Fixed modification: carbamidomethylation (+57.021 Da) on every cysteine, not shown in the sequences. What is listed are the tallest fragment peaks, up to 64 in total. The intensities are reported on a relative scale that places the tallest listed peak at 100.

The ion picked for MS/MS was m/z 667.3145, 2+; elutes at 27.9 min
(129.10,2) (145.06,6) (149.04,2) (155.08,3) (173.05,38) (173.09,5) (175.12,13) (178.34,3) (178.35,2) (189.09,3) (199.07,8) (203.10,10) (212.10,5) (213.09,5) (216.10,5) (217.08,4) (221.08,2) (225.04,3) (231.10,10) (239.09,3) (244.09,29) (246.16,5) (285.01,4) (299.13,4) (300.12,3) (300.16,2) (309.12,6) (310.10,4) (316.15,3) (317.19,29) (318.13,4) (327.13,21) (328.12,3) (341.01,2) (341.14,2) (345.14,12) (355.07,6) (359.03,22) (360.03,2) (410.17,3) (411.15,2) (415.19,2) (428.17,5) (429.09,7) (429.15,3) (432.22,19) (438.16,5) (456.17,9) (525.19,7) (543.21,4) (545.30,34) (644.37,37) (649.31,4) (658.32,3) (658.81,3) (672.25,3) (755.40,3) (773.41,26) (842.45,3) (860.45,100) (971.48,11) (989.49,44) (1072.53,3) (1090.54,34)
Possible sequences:
#1 DGATESEVIDAAR (99%)
Mods: none
Chemical formula: C53H88N16O24
Error: -1.0 ppm
Intensity explained: 81%
Order not shown by the fragments: D1-G2
Marked peaks: y1 +R (175.12); y2 +A (246.16); y3 +A (317.19); y4 +D (432.22); y5 +I (545.30); y6 +V (644.37); y7 +E (773.41); y8 +S (860.45); y9 +E (989.49); y10 +T (1090.54); b2 +DG (173.05); b3 +A (244.09); b4 +T (345.14); y4-NH3 (415.19); y9-H2O (971.48); y10-H2O (1072.53); b4-H2O (327.13); b5-H2O (456.17); b6-H2O (543.21); b7-H2O (672.25); a2 (145.06); a3 (216.10); int AT-H2O (155.08); int AT (173.09); int ES-CO (189.09); int ES-H2O (199.07); int TE-CO (203.10); int TE-H2O (213.09); int ES (217.08); int TE (231.10); int TES-H2O (300.12); int SEV (316.15); int TES (318.13)

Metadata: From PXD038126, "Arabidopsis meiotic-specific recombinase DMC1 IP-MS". Species of origin: Arabidopsis thaliana. Sample conditions: treatment: anti-FLAG immunoprecipitation. Proteins were digested with trypsin. Peptides were fragmented with HCD and the spectra were recorded on Orbitrap Fusion Lumos.